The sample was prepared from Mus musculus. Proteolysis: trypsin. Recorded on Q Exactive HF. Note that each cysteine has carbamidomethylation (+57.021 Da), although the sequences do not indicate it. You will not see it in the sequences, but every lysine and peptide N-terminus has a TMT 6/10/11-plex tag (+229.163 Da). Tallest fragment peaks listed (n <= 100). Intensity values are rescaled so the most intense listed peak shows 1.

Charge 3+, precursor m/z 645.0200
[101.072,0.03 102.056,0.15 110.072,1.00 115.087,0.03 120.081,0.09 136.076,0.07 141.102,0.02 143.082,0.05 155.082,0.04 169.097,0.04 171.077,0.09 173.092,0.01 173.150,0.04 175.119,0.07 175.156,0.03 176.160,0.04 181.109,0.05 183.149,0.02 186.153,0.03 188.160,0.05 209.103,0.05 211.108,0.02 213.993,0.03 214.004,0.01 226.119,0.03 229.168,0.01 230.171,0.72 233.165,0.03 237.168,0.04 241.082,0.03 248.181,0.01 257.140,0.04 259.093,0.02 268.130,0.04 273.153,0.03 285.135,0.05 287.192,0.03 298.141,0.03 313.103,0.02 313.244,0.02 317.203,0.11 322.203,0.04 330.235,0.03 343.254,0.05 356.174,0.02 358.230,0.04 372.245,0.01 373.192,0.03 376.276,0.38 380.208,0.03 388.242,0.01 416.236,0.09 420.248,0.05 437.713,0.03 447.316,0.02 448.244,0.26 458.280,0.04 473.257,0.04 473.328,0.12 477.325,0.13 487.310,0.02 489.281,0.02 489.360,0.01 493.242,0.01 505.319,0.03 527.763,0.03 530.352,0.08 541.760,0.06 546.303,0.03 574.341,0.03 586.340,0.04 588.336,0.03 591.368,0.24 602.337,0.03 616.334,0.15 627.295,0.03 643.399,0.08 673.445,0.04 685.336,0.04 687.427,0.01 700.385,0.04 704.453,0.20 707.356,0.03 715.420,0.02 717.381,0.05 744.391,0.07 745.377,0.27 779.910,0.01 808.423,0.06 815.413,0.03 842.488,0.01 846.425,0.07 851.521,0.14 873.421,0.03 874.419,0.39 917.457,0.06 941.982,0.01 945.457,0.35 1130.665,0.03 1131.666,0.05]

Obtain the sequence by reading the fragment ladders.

A precursor at m/z 645.0200 with charge 3+ means a neutral mass of 1932.038 Da.

The y ions, taken from the C-terminus, build up from water plus a proton (19.018):
y1 376.276: +357.258 = K(+229.16)
y2 477.325: +101.049 = T
y3 591.368: +114.043 = N
y4 704.453: +113.085 = L/I
y5 851.521: +147.068 = F
The last y ion falls 1081.52 short of MH+, which corresponds to an unassigned stretch

Stepping through the b ions from the N-terminus, beginning from a proton (1.007):
b1 317.203: +316.196 = S with the terminal +229.16
b2 448.244: +131.041 = M
b4 616.334: +168.090 = a gap that may be A + P (this step gives no order)
b5 745.377: +129.043 = E
b6 874.419: +129.042 = E
b7 945.457: +71.038 = A

Joining the ladders at b 945.457 and y 851.521: 137.07 = H

These singly charged ions give only part of the sequence: SM{168.090}EEAHFLNTK. L stands for leucine or isoleucine, which have the same mass.

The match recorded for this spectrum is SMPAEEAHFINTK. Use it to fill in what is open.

PA accounts for the 168.090 gap (calc. 168.090).
The whole peptide comes to 1932.018 Da, against 1932.038 measured.

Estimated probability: 0.90
Assignments:
- Imm-E, 102.06
- Imm-H, 110.07
- Imm-F, 120.08
- int(PA-CO), 141.10
- int(PA), 169.10
- int(AH-CO), 181.11
- int(AH), 209.10
- cleaved tag, 230.17
- int(EE-H2O), 241.08
- int(HF-CO), 257.14
- int(EE), 259.09
- int(HF), 285.14
- int(PAE), 298.14
- b1, 317.20
- int(AHF), 356.17
- y1, 376.28
- a2, 420.25
- b2, 448.24
- y2, 477.33
- b8 2+, 541.76
- y3-NH3, 574.34
- a4, 588.34
- y3, 591.37
- b4, 616.33
- y4-NH3, 687.43
- y4, 704.45
- a5, 717.38
- b5, 745.38
- a6, 846.43
- y5, 851.52
- b6, 874.42
- a7, 917.46
- b7, 945.46